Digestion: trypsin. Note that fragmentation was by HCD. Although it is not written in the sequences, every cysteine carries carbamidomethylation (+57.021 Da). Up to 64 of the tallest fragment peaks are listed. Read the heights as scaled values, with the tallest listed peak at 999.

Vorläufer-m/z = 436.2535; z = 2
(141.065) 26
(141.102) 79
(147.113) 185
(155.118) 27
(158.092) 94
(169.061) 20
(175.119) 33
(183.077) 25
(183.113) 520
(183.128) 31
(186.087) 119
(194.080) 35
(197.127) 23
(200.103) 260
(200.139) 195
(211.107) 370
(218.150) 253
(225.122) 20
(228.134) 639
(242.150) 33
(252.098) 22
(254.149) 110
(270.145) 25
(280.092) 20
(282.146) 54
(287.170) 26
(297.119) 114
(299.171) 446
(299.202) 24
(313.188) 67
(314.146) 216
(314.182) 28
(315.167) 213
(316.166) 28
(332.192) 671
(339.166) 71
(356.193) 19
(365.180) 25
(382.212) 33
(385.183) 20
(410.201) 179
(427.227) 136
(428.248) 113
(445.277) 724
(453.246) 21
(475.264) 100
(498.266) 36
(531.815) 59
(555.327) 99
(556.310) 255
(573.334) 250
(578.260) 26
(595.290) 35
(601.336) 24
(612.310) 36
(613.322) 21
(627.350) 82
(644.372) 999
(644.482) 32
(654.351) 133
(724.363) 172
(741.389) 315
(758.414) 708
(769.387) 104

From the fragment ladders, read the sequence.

The uncharged mass of the precursor at m/z 436.2535 (2+) is 870.492 Da.

y-ion series, C-terminus onward, starting at 19.018 (water plus a proton):
y1 147.113: +128.095 = K
y2 218.150: +71.037 = A
y3 332.192: +114.042 = N
y4 445.277: +113.085 = L/I
y5 573.334: +128.057 = Q
y6 644.372: +71.038 = A
y7 758.414: +114.042 = N
Last y ion to MH+: 113.09 = L/I

b series, read from the N-terminus, beginning at a proton (1.007):
b2 228.134: +227.127 = a gap, perhaps A + R, or L/I + N, or Q + V
b3 299.171: +71.037 = A
b4 427.227: +128.056 = Q
b6 654.351: +227.124 = a gap, perhaps A + R, or L/I + N, or Q + V
How far from the last b ion to MH+ minus water? 199.14 = a gap, perhaps A + K

The spectrum matches LNAQINAK, whose calculated mass is 870.492 Da. The steps do not tell L from I, so the letters chosen there are not shown by the ladders.

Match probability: 99%
Fragment matches:
147.11  y1 +K
218.15  y2 +A
332.19  y3 +N
445.28  y4 +I
573.33  y5 +Q
287.17  y5^2
644.37  y6 +A
758.41  y7 +N
228.13  b2 +LN
299.17  b3 +A
427.23  b4 +Q
654.35  b6 +IN
314.18  y3-H2O
315.17  y3-NH3
428.25  y4-NH3
556.31  y5-NH3
627.35  y6-NH3
741.39  y7-NH3
211.11  b2-NH3
282.15  b3-NH3
410.20  b4-NH3
200.14  a2
158.09  internal-NA-CO
186.09  internal-NA
200.10  internal-AQ
242.15  internal-QI
313.19  internal-AQI
314.15  internal-NAQ
356.19  internal-QIN